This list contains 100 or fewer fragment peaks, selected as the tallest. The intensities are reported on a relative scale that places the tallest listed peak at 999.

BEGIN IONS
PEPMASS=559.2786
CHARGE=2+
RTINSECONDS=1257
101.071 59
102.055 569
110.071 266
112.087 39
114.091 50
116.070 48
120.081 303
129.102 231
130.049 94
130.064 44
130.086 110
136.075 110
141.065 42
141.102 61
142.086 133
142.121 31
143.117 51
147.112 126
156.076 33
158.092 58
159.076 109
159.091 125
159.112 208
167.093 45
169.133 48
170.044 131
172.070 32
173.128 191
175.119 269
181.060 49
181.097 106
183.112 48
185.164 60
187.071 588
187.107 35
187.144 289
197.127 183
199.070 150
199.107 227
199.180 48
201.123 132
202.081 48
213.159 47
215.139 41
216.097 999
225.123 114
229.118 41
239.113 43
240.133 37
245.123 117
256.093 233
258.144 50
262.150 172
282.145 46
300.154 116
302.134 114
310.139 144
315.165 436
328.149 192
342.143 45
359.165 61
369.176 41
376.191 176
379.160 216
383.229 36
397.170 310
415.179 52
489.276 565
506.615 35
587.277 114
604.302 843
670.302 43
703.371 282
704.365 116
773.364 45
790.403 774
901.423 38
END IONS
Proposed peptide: [Formyl]-LGESVDLNSR
Reliability: 0.90
Competing matches: none
Modified residues: formylation on the N-terminus
Precursor error: +1.4 ppm
Cleavages seen: 9 of 9
Protein's organism: Mus musculus
Observed mass: 1116.543 Da
Order taken from the database: none
Peak labels: 102.055 [E immonium]; 112.087 [R-NH3 immonium]; 114.091 [a(1)]; 142.086 [b(1)]; 158.092 [y(1)-NH3]; 175.119 [y(1)]; 181.097 [b(2)-H2O]; 199.107 [b(2)]; 245.123 [y(2)-NH3]; 262.150 [y(2)]; 300.154 [a(3)]; 302.134 [int SVD]; 310.139 [b(3)-H2O]; 315.165 [int LNS]; 328.149 [b(3)]; 359.165 [y(3)-NH3]; 376.191 [y(3)]; 397.170 [b(4)-H2O]; 415.179 [b(4)]; 489.276 [y(4)]; 587.277 [y(5)-NH3]; 604.302 [y(5)]; 703.371 [y(6)]; 790.403 [y(7)]

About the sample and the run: The sample analysed here came from Mus musculus. The protein sample was treated with trypsin for digestion. The instrument in this experiment was Q Exactive HF; ions were fragmented by HCD.